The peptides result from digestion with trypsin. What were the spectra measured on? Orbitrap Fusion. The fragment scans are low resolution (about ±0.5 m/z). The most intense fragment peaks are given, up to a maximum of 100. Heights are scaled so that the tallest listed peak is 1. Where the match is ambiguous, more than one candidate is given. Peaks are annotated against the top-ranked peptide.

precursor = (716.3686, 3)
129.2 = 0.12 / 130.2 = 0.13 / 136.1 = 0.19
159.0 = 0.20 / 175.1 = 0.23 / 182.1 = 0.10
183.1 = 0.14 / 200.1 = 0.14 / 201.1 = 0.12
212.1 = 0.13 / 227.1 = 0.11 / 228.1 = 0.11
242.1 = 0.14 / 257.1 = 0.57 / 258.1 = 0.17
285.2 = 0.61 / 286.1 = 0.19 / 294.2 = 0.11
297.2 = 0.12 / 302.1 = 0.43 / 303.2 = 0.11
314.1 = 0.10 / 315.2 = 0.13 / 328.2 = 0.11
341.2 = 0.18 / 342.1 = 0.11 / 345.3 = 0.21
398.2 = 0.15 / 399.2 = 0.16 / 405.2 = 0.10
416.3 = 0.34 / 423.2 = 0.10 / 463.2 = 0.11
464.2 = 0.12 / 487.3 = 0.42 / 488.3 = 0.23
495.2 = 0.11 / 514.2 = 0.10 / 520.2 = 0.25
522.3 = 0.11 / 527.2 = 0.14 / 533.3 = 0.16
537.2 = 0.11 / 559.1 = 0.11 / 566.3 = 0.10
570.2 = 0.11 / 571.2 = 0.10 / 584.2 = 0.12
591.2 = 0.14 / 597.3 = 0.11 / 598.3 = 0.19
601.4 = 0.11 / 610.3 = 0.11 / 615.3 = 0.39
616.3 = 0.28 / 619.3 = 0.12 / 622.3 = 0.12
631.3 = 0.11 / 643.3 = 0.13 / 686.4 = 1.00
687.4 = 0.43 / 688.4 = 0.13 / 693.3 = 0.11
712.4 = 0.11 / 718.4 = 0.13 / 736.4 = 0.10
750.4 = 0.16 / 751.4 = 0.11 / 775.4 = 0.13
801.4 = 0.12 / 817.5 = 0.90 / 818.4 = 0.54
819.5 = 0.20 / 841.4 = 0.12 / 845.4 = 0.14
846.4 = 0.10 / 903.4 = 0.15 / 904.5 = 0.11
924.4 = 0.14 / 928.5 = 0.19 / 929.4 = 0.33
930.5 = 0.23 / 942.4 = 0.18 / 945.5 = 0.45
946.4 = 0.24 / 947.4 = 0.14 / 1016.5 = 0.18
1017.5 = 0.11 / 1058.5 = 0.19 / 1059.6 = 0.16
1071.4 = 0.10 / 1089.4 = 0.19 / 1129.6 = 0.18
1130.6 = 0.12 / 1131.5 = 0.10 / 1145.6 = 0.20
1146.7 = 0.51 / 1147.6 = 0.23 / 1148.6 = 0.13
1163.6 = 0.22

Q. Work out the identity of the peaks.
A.
ion	m/z
y1 +R	175.1
y3 +GL	345.3
y4 +A	416.3
y5 +A	487.3
y6 +Q	615.3
y7 +A	686.4
y8 +M	817.5
y9 +Q	945.5
y10 +L	1058.5
y13^2+ +ETF	718.4
y19^2+	1016.5
b3 +DKA	315.2
b5^2+ +PT	257.1
b6 +A	584.2
b7 +Q	712.4
b8 +E	841.4
b9 +T	942.4
b10 +F	1089.4
y3-NH3	328.2
y4-H2O	398.2
y6-H2O	597.3
y6-NH3	598.3
y9-NH3	928.5
b3-H2O	297.2
b5-H2O	495.2
b6-H2O	566.3
b9-H2O	924.4
y7 isotope	687.4
y8 isotope	818.4
y9 isotope	946.4

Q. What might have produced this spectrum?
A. DKAPTAQETFLQMAQAAGLR (confidence 99%)

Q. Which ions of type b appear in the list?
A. b3, b5, b6, b7, b8, b9 and b10.

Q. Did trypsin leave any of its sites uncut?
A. After K2; 1 in total.

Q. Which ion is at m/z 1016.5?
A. You are looking at y19^2+ at m/z 1016.5, which corresponds to the last 19 residues (KAPTAQETFLQMAQAAGLR), charge 2+.